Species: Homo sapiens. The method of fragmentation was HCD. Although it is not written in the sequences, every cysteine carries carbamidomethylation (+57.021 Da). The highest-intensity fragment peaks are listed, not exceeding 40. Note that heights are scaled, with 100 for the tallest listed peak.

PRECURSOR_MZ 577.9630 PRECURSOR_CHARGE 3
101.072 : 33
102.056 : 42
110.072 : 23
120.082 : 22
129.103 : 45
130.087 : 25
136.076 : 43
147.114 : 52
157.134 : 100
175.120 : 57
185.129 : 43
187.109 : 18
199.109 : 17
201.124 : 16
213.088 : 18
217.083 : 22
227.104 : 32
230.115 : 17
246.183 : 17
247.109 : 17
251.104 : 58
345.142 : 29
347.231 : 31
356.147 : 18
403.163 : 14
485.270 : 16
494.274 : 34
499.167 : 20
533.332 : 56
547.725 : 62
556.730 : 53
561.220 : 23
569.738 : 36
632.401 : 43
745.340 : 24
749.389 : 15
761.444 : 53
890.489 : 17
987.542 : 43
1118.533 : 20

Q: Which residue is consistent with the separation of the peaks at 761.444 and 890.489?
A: The match is glutamate (E): gap 129.045, residue mass 129.043.

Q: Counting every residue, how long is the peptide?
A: Its length is 16 residues.

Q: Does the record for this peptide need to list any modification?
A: No.

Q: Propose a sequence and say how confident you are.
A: ALSETQDPEEVSVTVK (confident)

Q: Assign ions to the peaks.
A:
101.072,imm. Q
102.056,imm. E
129.103,y1-H2O
130.087,y1-NH3
147.114,y1
157.134,a2
185.129,b2
187.109,internal VS
199.109,internal PE-CO
201.124,internal LS
213.088,internal DP
217.083,internal SE
227.104,internal PE
230.115,internal TQ
246.183,y2
345.142,internal TQD
347.231,y3
356.147,internal PEE
485.270,y9-H2O(2+)
494.274,y9(2+)
533.332,y5
632.401,y6
745.340,b7
761.444,y7
890.489,y8
987.542,y9

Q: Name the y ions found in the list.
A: y1, y2, y3, y5, y6, y7, y8 and y9.

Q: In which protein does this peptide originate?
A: Clathrin heavy chain 1 (CLTC, Q00610), residues 978 to 993.

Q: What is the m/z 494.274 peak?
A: m/z 494.274 corresponds to y9(2+), i.e. the last 9 residues (PEEVSVTVK), charge 2+.